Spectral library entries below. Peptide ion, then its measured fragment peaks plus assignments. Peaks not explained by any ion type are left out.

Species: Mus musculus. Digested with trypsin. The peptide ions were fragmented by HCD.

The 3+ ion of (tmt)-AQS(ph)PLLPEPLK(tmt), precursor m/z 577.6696
102.056	2 = Imm-E
183.150	17 = int(PL-CO)
199.108	46 = int(PE-CO)
209.092	1 = int(PE-H2O)
211.145	8 = int(PL)
227.103	32 = int(PE)
230.171	25 = intact tag
245.184	1 = y2^2+
273.213	4 = a1
293.711	31 = y3^2+
301.208	14 = b1
376.276	62 = y1
401.272	2 = a2
429.267	15 = b2
489.361	35 = y2
498.289	67 = b3-H3PO4
568.405	1 = y3-H2O
586.414	100 = y3
595.342	19 = b4-H3PO4
697.444	6 = y4-H2O
708.425	22 = b5-H3PO4
715.454	8 = y4
778.407	11 = a5
806.403	17 = b5
812.510	23 = y5
821.511	8 = b6-H3PO4
891.493	2 = a6
919.489	3 = b6
Est. probability: 99%

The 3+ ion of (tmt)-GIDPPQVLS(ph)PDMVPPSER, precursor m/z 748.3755
102.056	4 = Imm-E
175.119	14 = y1
213.087	13 = int(DP)
226.119	12 = int(PQ)
230.171	11 = intact tag
265.059	3 = int(S(ph)P)
281.090	3 = int(LS(ph))
293.154	5 = y5^2+
323.172	12 = int(PPQ)
372.281	5 = a2
400.276	6 = b2
471.221	4 = y4-NH3
488.246	5 = y4
515.304	100 = b3
568.274	12 = y5-NH3
585.301	56 = y5
612.358	26 = b4
684.367	10 = y6
815.407	16 = y7
837.474	23 = b6
936.536	4 = b7
1027.487	12 = y9
1096.506	5 = y10-H3PO4
1209.594	10 = y11-H3PO4
Est. probability: 99%